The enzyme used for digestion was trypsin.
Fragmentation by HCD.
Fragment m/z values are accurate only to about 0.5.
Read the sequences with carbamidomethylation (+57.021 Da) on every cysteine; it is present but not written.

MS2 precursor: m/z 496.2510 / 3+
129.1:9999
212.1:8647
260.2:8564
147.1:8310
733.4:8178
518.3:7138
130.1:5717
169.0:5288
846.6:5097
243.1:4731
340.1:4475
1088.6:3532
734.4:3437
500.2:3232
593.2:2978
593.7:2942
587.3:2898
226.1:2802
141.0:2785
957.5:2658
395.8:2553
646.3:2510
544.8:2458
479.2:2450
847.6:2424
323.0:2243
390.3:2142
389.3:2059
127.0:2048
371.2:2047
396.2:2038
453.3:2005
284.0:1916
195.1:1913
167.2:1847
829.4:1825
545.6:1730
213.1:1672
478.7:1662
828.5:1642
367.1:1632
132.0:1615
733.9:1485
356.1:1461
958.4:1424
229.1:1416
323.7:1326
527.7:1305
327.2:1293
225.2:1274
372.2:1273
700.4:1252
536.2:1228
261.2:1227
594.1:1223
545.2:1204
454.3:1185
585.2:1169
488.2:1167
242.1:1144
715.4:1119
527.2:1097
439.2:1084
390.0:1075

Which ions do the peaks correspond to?
| m/z | ion |
|---|---|
| 147.1 | y1 |
| 260.2 | y2 |
| 389.3 | y3 |
| 195.1 | y3(2+) |
| 518.3 | y4 |
| 646.3 | y5 |
| 323.7 | y5(2+) |
| 733.4 | y6 |
| 846.6 | y7 |
| 1088.6 | y9 |
| 544.8 | y9(2+) |
| 593.2 | y10(2+) |
| 396.2 | y10(3+) |
| 129.1 | y1-H2O |
| 500.2 | y4-H2O |
| 715.4 | y6-H2O |
| 828.5 | y7-H2O |
| 957.5 | y8-NH3 |
| 169.0 | b2-H2O |
| 847.6 | y7+i |
| 958.4 | y8-NH3+i |

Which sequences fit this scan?
EGDPNQLSKEELK [0.99]

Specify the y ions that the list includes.
y1, y2, y3, y4, y5, y6, y7, y9 and y10.